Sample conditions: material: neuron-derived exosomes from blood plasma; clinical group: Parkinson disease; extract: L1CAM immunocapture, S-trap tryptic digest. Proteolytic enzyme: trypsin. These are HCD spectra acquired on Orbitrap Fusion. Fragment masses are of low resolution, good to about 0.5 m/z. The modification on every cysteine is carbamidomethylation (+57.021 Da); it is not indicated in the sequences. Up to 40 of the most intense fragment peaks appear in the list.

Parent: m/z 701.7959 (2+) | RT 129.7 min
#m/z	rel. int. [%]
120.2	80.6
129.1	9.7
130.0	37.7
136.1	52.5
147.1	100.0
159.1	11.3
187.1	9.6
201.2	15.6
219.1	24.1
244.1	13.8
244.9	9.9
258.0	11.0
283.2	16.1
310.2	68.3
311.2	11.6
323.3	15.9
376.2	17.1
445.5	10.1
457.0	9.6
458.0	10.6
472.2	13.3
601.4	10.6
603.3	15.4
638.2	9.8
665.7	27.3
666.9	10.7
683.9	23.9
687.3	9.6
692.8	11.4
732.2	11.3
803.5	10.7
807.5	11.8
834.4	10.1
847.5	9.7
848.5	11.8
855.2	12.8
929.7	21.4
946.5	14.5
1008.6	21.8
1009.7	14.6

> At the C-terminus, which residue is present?
That is glutamine (Q).

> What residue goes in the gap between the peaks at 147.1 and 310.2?
The gap equals 163.1 and corresponds to tyrosine (Y), which has a residue mass of 163.1.

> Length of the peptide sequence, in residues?
A total of 11 residues.

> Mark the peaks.
147.1 is y1 +Q, 310.2 is y2 +Y, 376.2 is b3 +DME, 603.3 is b5 +NL, 732.2 is b6 +E, 847.5 is b7 +D, 946.5 is b8 +V, 129.1 is y1-H2O, 472.2 is b4-H2O, 219.1 is a2, 692.8 is precursor-H2O^2+, 120.2 is immonium F, 136.1 is immonium Y

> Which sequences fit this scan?
DMENLEDVFYQ
Confidence: 99%

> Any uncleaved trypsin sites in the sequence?
Zero missed sites.

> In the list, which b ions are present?
b3, b5, b6, b7 and b8.